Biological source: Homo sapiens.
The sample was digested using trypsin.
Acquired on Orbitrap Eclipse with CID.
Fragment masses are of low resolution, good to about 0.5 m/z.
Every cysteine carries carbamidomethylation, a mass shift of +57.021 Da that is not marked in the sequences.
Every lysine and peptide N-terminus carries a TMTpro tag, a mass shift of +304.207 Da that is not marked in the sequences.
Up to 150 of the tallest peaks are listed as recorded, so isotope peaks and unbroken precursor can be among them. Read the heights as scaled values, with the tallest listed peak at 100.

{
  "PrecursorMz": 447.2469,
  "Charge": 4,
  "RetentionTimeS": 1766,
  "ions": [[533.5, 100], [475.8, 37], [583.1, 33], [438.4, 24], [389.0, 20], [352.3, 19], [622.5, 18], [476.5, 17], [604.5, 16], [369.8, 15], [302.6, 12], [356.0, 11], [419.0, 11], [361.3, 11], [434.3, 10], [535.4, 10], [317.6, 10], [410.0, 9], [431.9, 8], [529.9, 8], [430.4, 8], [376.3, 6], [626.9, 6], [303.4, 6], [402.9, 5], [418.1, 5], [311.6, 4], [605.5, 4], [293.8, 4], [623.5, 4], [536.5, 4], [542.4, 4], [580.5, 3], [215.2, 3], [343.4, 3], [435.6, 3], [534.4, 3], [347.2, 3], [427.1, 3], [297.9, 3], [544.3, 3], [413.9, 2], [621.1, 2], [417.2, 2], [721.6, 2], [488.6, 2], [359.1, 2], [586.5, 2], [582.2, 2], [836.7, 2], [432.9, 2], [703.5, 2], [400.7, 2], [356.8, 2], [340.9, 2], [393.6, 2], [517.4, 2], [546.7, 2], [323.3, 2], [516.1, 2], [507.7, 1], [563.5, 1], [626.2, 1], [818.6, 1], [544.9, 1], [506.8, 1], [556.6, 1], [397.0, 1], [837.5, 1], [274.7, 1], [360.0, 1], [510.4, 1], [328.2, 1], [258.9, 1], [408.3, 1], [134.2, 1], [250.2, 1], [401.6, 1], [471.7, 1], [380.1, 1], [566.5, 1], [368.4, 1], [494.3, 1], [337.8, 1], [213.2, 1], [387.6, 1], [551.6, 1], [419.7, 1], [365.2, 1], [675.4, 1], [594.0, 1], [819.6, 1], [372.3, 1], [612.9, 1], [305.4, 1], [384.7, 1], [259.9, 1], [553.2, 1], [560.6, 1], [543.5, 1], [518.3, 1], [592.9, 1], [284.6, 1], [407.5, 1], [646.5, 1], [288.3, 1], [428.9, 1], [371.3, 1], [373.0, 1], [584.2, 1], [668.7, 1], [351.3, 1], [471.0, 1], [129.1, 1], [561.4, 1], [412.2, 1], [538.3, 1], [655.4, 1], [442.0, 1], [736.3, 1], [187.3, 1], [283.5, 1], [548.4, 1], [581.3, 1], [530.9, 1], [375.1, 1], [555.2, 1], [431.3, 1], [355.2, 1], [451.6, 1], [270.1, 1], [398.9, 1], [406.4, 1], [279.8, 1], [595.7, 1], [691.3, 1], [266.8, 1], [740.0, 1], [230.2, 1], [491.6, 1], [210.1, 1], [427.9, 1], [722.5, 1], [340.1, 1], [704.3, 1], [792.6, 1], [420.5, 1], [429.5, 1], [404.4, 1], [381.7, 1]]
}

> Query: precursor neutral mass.
Applying (m/z − 1.00728) × 4 yields 1784.958 Da.

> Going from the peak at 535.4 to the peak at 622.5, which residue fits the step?
The spacing of 87.1 matches serine (S), whose residue mass is 87.0.

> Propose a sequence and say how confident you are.
ETSVDPDMRK
Confidence: 0.99

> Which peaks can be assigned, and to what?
[(356.0, "y6^3"), (369.8, "y3^2"), (389.0, "y7^3"), (410.0, "b5-H2O^2"), (419.0, "b5^2"), (434.3, "b1"), (475.8, "y5^2"), (533.5, "y6^2"), (535.4, "b2"), (536.5, "b2 iso1"), (583.1, "y7^2"), (604.5, "b3-H2O"), (605.5, "b3-H2O iso1"), (622.5, "b3"), (623.5, "b3 iso1")]

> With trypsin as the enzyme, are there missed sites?
The enzyme failed to cut after R9, giving a count of 1.